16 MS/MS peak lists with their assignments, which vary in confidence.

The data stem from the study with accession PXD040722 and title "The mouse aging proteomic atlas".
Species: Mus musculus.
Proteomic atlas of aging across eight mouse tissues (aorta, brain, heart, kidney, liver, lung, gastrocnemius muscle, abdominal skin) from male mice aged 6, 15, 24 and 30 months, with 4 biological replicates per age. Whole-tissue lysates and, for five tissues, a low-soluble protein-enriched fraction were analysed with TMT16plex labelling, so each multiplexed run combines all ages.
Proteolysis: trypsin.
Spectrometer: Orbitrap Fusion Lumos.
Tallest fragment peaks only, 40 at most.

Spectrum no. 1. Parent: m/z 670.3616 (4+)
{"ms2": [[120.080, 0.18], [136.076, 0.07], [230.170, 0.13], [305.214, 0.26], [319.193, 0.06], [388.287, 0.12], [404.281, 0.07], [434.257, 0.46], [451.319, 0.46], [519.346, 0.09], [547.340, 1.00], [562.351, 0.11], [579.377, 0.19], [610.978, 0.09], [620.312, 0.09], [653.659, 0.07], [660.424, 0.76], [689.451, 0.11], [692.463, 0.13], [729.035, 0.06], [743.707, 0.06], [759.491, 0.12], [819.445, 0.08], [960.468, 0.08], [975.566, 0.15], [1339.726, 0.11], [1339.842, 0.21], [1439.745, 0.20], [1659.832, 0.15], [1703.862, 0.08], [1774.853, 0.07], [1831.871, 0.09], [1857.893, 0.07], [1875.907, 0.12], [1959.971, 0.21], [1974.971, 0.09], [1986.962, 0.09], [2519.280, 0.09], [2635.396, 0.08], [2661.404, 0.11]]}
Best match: (+304.21)-EIIVTDYTPQNLQELQK(+304.21) plus a calcium ion in place of two protons (+37.947 Da), site not determined (prob. 0.90)
Fragment ions: 451.32 y1; 579.38 y2; 692.46 y3; 1439.75 y9; 1703.86 y11; 960.47 y13²⁺; 434.26 b1; 547.34 b2; 660.42 b3; 759.49 b4; 975.57 b6; 1986.96 b14; 562.35 y2-NH3; 519.35 a2; 136.08 immonium Y; 305.21 whole tag

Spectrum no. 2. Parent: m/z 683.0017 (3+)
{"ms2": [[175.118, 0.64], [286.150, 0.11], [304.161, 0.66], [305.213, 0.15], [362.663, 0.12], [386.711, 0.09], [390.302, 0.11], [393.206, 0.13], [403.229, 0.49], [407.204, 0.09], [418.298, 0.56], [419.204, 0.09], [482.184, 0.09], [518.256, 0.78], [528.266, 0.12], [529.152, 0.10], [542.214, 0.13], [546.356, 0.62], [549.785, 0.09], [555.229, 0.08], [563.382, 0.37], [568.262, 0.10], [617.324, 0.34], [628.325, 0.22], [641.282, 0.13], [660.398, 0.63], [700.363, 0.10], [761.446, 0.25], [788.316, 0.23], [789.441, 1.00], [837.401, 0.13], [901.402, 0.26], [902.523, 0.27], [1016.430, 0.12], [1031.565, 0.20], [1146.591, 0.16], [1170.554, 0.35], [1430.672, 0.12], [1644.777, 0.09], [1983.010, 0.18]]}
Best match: (+304.21)-LQNEIEDLM(+15.99)VDVER and an aluminium ion in place of three protons (+23.958 Da), position not fixed by the fragments (prob. 0.90)
Fragment ions: 175.12 y1; 304.16 y2; 403.23 y3; 518.26 y4; 617.32 y5; 1016.43 y8; 418.30 b1; 546.36 b2; 660.40 b3; 789.44 b4; 902.52 b5; 1031.57 b6; 1170.55 b7; 1430.67 b9; 1644.78 b11; 286.15 y2-H2O; 700.36 y6-CH4SO; 390.30 a1; 761.45 a4; 529.15 internal ED(+23.96)LM(+15.99); 305.21 whole tag

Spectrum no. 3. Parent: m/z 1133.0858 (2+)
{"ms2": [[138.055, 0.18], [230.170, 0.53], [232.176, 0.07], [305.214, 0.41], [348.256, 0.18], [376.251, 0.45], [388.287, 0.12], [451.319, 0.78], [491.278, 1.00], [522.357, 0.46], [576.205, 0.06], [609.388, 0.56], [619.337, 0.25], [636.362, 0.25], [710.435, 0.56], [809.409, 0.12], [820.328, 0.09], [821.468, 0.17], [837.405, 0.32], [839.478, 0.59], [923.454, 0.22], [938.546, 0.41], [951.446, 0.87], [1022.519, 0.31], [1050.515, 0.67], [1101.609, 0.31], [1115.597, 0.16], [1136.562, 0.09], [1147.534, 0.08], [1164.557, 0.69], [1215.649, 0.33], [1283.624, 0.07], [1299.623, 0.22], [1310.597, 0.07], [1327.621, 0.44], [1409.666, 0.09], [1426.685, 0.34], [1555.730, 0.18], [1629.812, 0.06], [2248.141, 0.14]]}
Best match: (+304.21)-ADQW(+31.99)NVNYVETSAK(+304.21) (prob. 0.90)
Fragment ions: 451.32 y1; 522.36 y2; 609.39 y3; 710.44 y4; 839.48 y5; 938.55 y6; 1101.61 y7; 1215.65 y8; 376.25 b1; 491.28 b2; 619.34 b3; 837.41 b4; 951.45 b5; 1050.52 b6; 1164.56 b7; 1327.62 b8; 1426.69 b9; 1555.73 b10; 821.47 y5-H2O; 1629.81 y11-NH3; 1147.53 b7-NH3; 1310.60 b8-NH3; 1409.67 b9-NH3; 348.26 a1; 809.41 a4; 923.45 a5; 1022.52 a6; 1136.56 a7; 1299.62 a8; 576.21 internal DQW(+31.99)N; 305.21 whole tag

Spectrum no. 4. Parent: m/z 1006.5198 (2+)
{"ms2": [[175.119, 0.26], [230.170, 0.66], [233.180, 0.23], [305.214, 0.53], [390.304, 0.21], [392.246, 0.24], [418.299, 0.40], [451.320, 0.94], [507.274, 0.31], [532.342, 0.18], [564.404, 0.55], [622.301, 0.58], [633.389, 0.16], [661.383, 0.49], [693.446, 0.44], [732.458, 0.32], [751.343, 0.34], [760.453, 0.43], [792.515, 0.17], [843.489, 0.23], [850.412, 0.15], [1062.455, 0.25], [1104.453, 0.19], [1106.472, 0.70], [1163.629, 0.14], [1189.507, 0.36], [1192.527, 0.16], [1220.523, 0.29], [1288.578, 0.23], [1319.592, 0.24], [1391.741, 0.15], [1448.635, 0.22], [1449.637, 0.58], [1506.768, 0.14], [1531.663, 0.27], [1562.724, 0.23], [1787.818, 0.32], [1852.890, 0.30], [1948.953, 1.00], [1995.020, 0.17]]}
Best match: (+304.21)-SDDEVD(-18.01)DSAVELK(+304.21) (prob. 0.45); or (+304.21)-SDDEVDD(-18.01)SAVELK(+304.21) (prob. 0.45)
Fragment ions (best match): 451.32 y1; 564.40 y2; 693.45 y3; 792.52 y4; 392.25 b1; 507.27 b2; 622.30 b3; 751.34 b4; 850.41 b5; 1062.46 b7; 1220.52 b9; 1319.59 b10; 1448.64 b11; 1192.53 a9; 305.21 whole tag

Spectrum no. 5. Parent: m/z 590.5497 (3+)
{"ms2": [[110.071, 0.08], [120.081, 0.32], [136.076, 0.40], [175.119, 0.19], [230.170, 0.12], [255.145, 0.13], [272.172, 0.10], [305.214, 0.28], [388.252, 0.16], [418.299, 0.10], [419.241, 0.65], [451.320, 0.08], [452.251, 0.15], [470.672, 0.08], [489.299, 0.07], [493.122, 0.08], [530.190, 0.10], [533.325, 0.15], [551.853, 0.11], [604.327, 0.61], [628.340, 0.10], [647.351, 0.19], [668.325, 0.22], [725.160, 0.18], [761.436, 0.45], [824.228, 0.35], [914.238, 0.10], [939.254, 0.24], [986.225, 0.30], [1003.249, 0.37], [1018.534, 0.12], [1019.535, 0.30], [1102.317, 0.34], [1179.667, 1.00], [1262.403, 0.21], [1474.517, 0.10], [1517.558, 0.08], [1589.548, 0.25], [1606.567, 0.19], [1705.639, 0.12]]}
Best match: (+304.21)-M(+15.99)TDYDC(+45.99)EFENV, carrying a calcium ion in place of two protons (+37.947 Da) at an undetermined site (prob. 0.40); or another sequence or form (prob. 0.60)
Fragment ions: 824.23 y6; 939.25 y7; 1102.32 y8; 452.25 b1; 668.33 b3; 1262.40 b7; 489.30 b2-CH4SO; 604.33 b3-CH4SO; 1474.52 b9-CH4SO; 120.08 immonium F; 136.08 immonium Y; 305.21 whole tag

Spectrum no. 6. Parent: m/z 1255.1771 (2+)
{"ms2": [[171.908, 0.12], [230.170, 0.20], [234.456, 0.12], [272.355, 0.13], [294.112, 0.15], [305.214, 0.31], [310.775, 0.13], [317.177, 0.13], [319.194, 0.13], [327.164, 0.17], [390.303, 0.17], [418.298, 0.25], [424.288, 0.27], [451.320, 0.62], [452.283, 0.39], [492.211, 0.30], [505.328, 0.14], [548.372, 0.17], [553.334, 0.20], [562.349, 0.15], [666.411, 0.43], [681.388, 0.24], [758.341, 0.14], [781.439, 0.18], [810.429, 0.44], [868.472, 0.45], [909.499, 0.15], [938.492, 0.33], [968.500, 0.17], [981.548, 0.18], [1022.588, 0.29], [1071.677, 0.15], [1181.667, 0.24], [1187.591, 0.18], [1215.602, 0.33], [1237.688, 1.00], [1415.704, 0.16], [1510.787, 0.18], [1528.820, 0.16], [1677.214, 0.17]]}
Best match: (+304.21)-FTQEQSW(+3.99)LSLISDSQK(+304.21) (prob. 0.90)
Fragment ions: 451.32 y1; 666.41 y3; 781.44 y4; 868.47 y5; 981.55 y6; 1181.67 y8; 452.28 b1; 553.33 b2; 681.39 b3; 810.43 b4; 938.49 b5; 1215.60 b7; 1415.70 b9; 1528.82 b10; 562.35 y2-NH3; 1510.79 b10-H2O; 424.29 a1; 305.21 whole tag

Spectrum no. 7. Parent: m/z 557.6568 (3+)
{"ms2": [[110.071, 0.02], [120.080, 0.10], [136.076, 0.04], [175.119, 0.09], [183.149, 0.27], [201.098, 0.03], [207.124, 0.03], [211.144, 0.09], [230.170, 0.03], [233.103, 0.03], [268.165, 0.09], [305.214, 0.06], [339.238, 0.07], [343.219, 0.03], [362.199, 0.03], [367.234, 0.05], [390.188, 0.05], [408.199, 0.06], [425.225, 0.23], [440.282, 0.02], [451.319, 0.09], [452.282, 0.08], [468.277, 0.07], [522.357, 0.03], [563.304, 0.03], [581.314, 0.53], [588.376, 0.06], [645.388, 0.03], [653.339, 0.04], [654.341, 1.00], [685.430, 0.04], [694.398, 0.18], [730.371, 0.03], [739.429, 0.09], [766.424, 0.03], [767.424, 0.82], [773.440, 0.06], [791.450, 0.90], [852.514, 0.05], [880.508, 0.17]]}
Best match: (+304.21)-FSDLIPIGVP(+15.99)HR (prob. 0.50); or (+304.21)-FSDLIPIGVPH(+15.99)R (prob. 0.25); or another sequence or form (prob. 0.25)
Fragment ions (best match): 175.12 y1; 425.23 y3; 581.31 y5; 694.40 y6; 791.45 y7; 452.28 b1; 654.34 b3; 767.42 b4; 880.51 b5; 408.20 y3-NH3; 739.43 a4; 852.51 a5; 183.15 internal IP-CO; 211.14 internal IP; 268.17 internal PIG; 367.23 internal PIGV; 110.07 immonium H; 120.08 immonium F; 305.21 whole tag

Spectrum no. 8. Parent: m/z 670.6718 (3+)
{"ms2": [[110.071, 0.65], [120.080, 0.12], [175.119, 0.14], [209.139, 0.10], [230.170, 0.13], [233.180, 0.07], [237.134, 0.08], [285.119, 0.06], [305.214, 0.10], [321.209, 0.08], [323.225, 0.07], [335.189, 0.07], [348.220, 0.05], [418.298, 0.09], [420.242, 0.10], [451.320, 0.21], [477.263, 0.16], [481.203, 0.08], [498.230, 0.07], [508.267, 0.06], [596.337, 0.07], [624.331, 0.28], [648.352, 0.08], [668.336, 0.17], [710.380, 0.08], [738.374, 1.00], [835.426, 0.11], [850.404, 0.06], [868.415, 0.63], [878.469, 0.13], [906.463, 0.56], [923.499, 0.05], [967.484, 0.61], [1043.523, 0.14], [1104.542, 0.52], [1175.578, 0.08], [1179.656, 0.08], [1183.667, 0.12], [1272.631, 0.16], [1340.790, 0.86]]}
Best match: unknown

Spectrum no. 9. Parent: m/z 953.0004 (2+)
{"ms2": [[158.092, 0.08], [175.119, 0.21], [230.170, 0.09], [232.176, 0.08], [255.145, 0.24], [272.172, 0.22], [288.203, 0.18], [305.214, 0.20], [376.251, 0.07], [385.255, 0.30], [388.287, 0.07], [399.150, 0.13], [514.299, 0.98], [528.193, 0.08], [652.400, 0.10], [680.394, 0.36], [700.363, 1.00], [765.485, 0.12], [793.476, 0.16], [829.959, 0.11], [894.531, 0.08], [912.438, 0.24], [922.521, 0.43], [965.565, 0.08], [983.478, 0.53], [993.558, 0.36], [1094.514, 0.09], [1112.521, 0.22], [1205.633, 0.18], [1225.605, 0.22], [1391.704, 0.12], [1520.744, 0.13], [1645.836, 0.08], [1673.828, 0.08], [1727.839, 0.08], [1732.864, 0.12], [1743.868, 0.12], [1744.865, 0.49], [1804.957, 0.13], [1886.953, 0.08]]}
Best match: (+304.21)-FK(+100.02)LEAPDADELPR (prob. 0.90)
Fragment ions: 175.12 y1; 272.17 y2; 385.26 y3; 514.30 y4; 700.36 y6; 912.44 y8; 983.48 y9; 1112.52 y10; 1225.61 y11; 680.39 b2; 793.48 b3; 922.52 b4; 993.56 b5; 1205.63 b7; 1391.70 b9; 1520.74 b10; 158.09 y1-NH3; 255.15 y2-NH3; 1094.51 y10-H2O; 652.40 a2; 765.49 a3; 965.57 a5; 399.15 internal PDAD; 528.19 internal PDADE; 305.21 whole tag

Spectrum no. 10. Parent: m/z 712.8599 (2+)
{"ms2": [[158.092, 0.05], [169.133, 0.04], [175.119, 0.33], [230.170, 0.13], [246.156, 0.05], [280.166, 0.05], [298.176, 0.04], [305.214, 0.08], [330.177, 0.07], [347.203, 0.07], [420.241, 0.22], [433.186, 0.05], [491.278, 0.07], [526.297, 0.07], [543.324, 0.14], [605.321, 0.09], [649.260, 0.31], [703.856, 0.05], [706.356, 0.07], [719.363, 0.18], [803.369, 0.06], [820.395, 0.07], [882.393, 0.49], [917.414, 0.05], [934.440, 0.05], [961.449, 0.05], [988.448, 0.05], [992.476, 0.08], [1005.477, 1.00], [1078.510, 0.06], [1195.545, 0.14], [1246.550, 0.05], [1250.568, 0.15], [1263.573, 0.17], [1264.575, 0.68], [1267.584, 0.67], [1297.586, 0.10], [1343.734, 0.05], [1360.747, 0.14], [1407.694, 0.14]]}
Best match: (+304.21)-DANNM(+31.99)PVTAR (prob. 0.90)
Fragment ions: 175.12 y1; 246.16 y2; 347.20 y3; 543.32 y5; 706.36 y6; 820.40 y7; 934.44 y8; 1005.48 y9; 420.24 b1; 491.28 b2; 605.32 b3; 719.36 b4; 882.39 b5; 1078.51 b7; 158.09 y1-NH3; 330.18 y3-NH3; 526.30 y5-NH3; 803.37 y7-NH3; 917.41 y8-NH3; 988.45 y9-NH3; 703.86 prec-H2O²⁺; 280.17 internal PVT-H2O; 298.18 internal PVT; 305.21 whole tag

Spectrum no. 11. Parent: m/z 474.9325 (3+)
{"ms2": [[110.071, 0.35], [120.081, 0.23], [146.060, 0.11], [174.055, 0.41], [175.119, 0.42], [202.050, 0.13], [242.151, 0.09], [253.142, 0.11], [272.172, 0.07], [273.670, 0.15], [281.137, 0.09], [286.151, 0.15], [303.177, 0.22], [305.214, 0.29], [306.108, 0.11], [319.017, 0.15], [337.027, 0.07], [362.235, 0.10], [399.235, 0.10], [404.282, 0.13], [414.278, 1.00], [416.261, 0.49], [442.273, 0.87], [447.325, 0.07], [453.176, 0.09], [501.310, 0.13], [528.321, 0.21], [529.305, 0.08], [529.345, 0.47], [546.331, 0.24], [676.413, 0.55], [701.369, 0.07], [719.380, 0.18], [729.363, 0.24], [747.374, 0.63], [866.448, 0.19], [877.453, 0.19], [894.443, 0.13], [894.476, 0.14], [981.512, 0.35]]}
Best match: (+304.21)-HSW(+31.99)FLLQR (prob. 0.90)
Fragment ions: 175.12 y1; 303.18 y2; 416.26 y3; 529.35 y4; 676.41 y5; 894.48 y6; 981.51 y7; 442.27 b1; 529.31 b2; 747.37 b3; 894.44 b4; 286.15 y2-NH3; 399.24 y3-NH3; 877.45 y6-NH3; 729.36 b3-H2O; 414.28 a1; 501.31 a2; 719.38 a3; 866.45 a4; 242.15 internal LQ; 306.11 internal SW(+31.99); 453.18 internal SW(+31.99)F; 110.07 immonium H; 120.08 immonium F; 305.21 whole tag

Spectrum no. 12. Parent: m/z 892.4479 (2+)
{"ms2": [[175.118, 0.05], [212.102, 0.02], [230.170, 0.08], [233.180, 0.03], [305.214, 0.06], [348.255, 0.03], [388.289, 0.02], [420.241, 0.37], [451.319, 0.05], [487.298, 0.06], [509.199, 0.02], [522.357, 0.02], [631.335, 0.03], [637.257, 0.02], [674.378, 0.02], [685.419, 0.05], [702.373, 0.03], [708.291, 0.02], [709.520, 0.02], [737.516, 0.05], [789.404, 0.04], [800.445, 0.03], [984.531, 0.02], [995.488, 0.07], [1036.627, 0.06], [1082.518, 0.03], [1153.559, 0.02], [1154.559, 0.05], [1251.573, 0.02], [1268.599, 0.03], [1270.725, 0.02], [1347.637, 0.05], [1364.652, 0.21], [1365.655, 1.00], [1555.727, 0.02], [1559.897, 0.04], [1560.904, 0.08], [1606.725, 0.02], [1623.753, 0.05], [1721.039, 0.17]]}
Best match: (+304.21)-DPNASPGD(-18.01)AGEQAIR (prob. 0.20); or (+304.21)-DPNASPGDAGE(-18.01)QAIR (prob. 0.15); or another sequence or form (prob. 0.65)
Fragment ions (best match): 175.12 y1; 487.30 y4; 995.49 y10; 1082.52 y11; 1153.56 y12; 1364.65 y14; 420.24 b1; 631.34 b3; 702.37 b4; 789.40 b5; 1347.64 y14-NH3; 674.38 a4; 509.20 internal PGD(-18.01)AGE; 305.21 whole tag

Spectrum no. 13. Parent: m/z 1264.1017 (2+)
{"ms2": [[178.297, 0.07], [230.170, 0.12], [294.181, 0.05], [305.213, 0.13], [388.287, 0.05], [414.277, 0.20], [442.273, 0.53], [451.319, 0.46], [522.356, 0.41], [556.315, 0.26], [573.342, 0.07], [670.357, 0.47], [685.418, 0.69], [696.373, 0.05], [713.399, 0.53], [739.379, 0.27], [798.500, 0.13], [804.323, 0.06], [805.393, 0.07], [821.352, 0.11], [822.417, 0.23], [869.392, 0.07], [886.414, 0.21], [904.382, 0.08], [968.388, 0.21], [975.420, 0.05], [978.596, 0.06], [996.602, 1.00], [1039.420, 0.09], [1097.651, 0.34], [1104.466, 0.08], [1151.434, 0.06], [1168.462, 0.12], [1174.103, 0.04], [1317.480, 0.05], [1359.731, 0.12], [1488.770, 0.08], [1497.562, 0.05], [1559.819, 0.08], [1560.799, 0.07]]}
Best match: [+304.2071]-HNNC[+47.9847]M[+15.9949]AEC[+45.9877]LTPTIYAK[+304.2071] (prob. 0.40); or another sequence or form (prob. 0.60)
Fragment ions: 451.32 y1; 522.36 y2; 685.42 y3; 798.50 y4; 996.60 y6; 1097.65 y7; 1359.73 y9; 1488.77 y10; 1559.82 y11; 442.27 b1; 556.32 b2; 670.36 b3; 821.35 b4; 968.39 b5; 1039.42 b6; 1168.46 b7; 978.60 y6-H2O; 804.32 b4-NH3; 904.38 b5-CH4SO; 975.42 b6-CH4SO; 1104.47 b7-CH4SO; 1151.43 b7-NH3; 414.28 a1; 305.21 whole tag

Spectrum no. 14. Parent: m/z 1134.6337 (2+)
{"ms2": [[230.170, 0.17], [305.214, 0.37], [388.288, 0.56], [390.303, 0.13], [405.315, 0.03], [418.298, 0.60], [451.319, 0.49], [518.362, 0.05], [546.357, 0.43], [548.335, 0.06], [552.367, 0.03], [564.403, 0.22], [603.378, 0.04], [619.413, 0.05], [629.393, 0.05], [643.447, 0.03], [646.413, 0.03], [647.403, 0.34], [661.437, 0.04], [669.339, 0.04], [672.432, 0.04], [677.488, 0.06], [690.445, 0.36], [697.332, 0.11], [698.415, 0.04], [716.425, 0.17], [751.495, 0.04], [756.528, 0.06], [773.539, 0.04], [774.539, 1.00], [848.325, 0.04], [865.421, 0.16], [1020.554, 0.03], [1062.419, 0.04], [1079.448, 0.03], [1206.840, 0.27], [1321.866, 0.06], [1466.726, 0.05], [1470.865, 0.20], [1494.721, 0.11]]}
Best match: [+304.2071]-LQTC[+47.9847]C[+45.9877]DK[+304.2071]PLLK[+304.2071] (prob. 0.40); or another sequence or form (prob. 0.60)
Fragment ions: 451.32 y1; 564.40 y2; 677.49 y3; 774.54 y4; 1206.84 y5; 1321.87 y6; 661.44 y6²⁺; 1470.87 y7; 418.30 b1; 546.36 b2; 647.40 b3; 1062.42 b6; 1494.72 b7; 756.53 y4-H2O; 629.39 b3-H2O; 390.30 a1; 518.36 a2; 619.41 a3; 1466.73 a7; 548.34 internal DK[+304.2071]; 643.45 internal K[+304.2071]PL; 697.33 internal C[+45.9877]DK[+304.2071]; 848.33 internal C[+47.9847]C[+45.9877]DK[+304.2071]; 305.21 whole tag

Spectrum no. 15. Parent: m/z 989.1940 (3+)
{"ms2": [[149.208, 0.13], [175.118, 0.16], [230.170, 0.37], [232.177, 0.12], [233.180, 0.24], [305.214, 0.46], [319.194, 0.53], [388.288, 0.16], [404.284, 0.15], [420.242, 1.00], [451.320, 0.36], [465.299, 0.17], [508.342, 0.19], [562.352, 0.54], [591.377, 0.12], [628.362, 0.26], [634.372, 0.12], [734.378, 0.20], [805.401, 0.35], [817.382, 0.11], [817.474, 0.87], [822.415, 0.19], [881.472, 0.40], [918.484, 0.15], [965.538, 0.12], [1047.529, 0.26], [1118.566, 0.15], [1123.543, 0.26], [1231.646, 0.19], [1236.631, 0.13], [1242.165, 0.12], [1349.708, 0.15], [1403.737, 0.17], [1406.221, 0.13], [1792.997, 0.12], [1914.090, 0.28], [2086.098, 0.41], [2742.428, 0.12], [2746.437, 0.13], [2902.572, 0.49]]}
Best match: (+304.21)-N(+0.98)AENAIEALK(+304.21)EYEPEM(+15.99)GK(+304.21) (prob. 0.80); or (+304.21)-N(+0.98)AENAIEALK(+304.21)EYEP(+15.99)EMGK(+304.21) (prob. 0.15)
Fragment ions (best match): 451.32 y1; 508.34 y2; 881.47 y5; 420.24 b1; 805.40 b5; 918.48 b6; 1047.53 b7; 1118.57 b8; 1231.65 b9; 1793.00 b11; 591.38 y3-CH4SO; 817.47 y5-CH4SO; 305.21 whole tag

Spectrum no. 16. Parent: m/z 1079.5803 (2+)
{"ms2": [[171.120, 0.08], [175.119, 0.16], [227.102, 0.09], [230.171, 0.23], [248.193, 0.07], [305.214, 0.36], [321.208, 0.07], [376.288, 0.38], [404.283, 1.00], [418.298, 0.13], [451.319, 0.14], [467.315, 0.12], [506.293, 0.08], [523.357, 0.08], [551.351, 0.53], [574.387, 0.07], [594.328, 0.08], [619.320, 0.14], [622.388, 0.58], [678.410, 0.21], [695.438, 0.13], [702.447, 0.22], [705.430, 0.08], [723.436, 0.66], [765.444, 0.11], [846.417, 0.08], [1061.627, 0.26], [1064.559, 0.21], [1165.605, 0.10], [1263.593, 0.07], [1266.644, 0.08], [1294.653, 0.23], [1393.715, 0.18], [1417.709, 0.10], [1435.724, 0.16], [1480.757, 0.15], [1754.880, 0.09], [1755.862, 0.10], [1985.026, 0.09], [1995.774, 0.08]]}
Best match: (+304.21)-VFATPEDTEVSP(+15.99)NK(+304.21) (prob. 0.75); or another sequence or form (prob. 0.25)
Fragment ions: 451.32 y1; 678.41 y3; 765.44 y4; 1435.72 y10; 1754.88 y13; 404.28 b1; 551.35 b2; 622.39 b3; 723.44 b4; 1064.56 b7; 1165.61 b8; 1294.65 b9; 1393.72 b10; 1480.76 b11; 1417.71 y10-H2O; 705.43 b4-H2O; 376.29 a1; 523.36 a2; 695.44 a4; 227.10 internal PE; 305.21 whole tag